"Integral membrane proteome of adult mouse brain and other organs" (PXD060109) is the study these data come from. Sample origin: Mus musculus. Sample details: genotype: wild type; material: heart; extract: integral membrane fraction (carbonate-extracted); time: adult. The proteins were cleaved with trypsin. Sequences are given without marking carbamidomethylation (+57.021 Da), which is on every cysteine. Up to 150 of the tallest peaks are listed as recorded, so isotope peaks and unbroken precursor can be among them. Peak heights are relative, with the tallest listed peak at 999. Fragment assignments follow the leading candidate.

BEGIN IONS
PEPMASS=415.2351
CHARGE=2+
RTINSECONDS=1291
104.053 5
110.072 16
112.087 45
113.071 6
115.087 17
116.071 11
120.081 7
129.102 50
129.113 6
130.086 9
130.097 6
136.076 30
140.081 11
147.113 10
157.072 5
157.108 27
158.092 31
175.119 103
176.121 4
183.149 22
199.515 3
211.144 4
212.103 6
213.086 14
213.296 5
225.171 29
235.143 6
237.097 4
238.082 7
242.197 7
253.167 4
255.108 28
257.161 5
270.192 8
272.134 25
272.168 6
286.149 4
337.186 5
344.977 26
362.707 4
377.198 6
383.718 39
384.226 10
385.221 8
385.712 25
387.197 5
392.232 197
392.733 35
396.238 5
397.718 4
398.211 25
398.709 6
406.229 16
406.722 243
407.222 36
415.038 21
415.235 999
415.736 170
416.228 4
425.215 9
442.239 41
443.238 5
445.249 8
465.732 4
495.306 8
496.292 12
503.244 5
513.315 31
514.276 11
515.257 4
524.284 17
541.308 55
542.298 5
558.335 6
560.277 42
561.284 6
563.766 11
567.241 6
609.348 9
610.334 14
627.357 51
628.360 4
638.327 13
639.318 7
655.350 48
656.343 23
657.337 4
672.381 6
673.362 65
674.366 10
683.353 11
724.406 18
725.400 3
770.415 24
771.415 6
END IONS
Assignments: 112.09 is immonium R-NH3, 129.11 is a1, 157.11 is y1-H2O, 158.09 is y1-NH3, 175.12 is y1, 176.12 is y1 isotope, 242.20 is a2, 253.17 is b2-NH3, 270.19 is b2, 272.13 is y2-NH3, 337.19 is y6^2+, 385.22 is b3, 406.23 is p-H2O^2+, 406.72 is p-NH3^2+, 407.22 is p-NH3^2+ isotope, 415.24 is p^2+, 415.74 is p^2+ isotope, 425.22 is b4-NH3, 442.24 is b4, 443.24 is b4 isotope, 445.25 is y4, 513.32 is a5, 524.28 is b5-NH3, 541.31 is b5, 560.28 is y5, 561.28 is y5 isotope, 627.36 is a6, 628.36 is a6 isotope, 638.33 is b6-NH3, 655.35 is b6, 673.36 is y6, 674.37 is y6 isotope
Best match: RIS[Formyl]GVNR (confidence 0.90)
Theoretical neutral mass: 828.4566 Da | Error: -1.1 ppm | Backbone bonds with an ion: 6 of 6 | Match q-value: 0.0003 | Observed mass: 828.456 Da